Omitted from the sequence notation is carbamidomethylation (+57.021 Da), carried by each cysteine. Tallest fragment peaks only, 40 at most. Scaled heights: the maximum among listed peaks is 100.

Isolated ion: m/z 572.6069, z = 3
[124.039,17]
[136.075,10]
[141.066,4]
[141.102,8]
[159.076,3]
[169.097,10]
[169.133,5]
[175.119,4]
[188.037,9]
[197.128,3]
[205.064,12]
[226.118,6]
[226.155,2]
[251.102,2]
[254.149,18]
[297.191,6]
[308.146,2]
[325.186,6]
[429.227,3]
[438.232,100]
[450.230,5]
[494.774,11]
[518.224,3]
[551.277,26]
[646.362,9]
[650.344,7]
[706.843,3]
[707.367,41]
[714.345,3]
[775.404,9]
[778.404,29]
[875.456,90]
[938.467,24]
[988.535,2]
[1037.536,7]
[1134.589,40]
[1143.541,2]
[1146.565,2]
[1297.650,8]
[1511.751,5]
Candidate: GM(+15.99)VDYPVYESQQKR
Assignment confidence: 99%
Molecular formula: C74H114N20O25S
Precursor mass error: +0.2 ppm
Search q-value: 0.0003
Protein: Putative subtilase family protein (NCAV_0189, A0A2K5AP55)
Stretches of unproven order: G1-M2, S10-K13
Peak labels:
175.119,y1
646.362,y5
775.404,y6
938.467,y7
1037.536,y8
1134.589,y9
1297.650,y10
706.843,y11^2
1511.751,y12
205.064,b2
141.066,b2-CH4SO
518.224,b5-CH4SO
714.345,b7-CH4SO
551.277,precursor-CH4SO^3
136.075,imm(Y)

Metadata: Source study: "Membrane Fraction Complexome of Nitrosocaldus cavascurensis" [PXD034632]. The sample is from Candidatus Nitrosocaldus cavascurensis. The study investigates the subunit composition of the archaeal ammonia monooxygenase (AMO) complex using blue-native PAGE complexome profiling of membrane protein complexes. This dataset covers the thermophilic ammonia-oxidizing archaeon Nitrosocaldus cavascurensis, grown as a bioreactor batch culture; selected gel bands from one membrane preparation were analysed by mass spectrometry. Conditions of this sample: material: cell membrane fraction; medium: freshwater medium with 1 mM ammonium chloride and 1 mM pyruvate; setting: bioreactor batch culture at 68 °C, pH 7.0; extract: n-dodecyl-beta-D-maltoside solubilized membrane proteins, blue-native PAGE gel bands. Proteolytic enzyme: trypsin. Acquisition was done on Q Exactive HF. Charge deconvolution was applied to those fragments whose charge was readable.